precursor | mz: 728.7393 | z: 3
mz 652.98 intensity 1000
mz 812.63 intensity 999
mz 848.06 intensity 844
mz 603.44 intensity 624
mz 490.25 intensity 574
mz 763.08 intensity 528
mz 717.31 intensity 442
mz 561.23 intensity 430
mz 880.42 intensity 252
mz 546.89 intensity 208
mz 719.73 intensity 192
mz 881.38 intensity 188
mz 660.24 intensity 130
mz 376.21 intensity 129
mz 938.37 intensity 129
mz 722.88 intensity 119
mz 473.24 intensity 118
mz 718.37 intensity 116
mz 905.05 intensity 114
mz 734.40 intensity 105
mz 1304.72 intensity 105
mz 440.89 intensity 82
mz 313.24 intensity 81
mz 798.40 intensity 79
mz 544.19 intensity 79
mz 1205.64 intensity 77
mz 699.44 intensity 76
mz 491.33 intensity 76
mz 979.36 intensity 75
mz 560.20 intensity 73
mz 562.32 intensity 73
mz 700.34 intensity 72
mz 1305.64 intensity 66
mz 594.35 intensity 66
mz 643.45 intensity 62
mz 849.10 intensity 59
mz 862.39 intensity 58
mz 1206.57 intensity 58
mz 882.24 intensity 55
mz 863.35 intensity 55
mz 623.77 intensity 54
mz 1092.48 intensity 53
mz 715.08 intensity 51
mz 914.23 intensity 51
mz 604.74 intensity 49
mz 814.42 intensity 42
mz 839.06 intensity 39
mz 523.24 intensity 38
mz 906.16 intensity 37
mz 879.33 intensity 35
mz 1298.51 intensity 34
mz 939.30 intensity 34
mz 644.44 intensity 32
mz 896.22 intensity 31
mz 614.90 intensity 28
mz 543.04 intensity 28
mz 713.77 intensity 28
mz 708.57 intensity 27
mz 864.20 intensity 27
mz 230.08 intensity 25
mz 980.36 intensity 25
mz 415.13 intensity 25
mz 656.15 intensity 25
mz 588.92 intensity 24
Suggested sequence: [TMT6plex]-SGSVSAYGPGLVYGVANK[TMT6plex] [very high]
PTMs: a TMT 6/10/11-plex tag on the N-terminus and a TMT 6/10/11-plex tag on K18; Molecular formula: C93[13C]8H160N22[15N]2O29; Theoretical neutral mass: 2183.1992 Da; Precursor mass error: -1.4 ppm; Explained intensity: 81%; Cleavages seen: 10 of 17; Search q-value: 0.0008; From protein: Filamin-B (FLNB, O75369); Residues: 1821-1838
Identified fragments: 376.21 is y1, 440.89 is y6^2, 473.24 is y2-NH3, 490.25 is y2, 491.33 is y2 13C, 546.89 is b10^2 or y8^2, 560.20 is b4, 561.23 is y3, 562.32 is y3 13C, 594.35 is b11-H2O^2, 603.44 is b11^2, 623.77 is y10^2, 652.98 is b12^2, 660.24 is y4, 699.44 is y5-H2O, 717.31 is y5, 722.88 is prec-H2O^3, 734.40 is b13^2 or y12^2, 763.08 is b14^2, 812.63 is b15^2 or y14^2, 848.06 is b16^2, 880.42 is y6, 905.05 is b17^2, 938.37 is b8, 939.30 is b8 13C, 979.36 is y7, 980.36 is y7 13C, 1092.48 is b10, 1205.64 is b11, 1206.57 is b11 13C, 1304.72 is b12, 1305.64 is b12 13C

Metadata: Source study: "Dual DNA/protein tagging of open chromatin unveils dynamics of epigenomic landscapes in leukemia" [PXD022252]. The analysed material came from Homo sapiens. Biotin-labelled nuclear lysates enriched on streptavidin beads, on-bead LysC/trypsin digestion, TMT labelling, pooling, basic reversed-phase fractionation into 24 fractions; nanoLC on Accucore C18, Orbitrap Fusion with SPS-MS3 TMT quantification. Experimental condition: material: nuclear lysate; extract: streptavidin enrichment of biotin-tagged chromatin proteins. Proteins were subjected to digestion with trypsin. Precursors were fragmented using CID; instrument: LTQ Orbitrap. The fragment scans are low resolution (about ±0.5 m/z).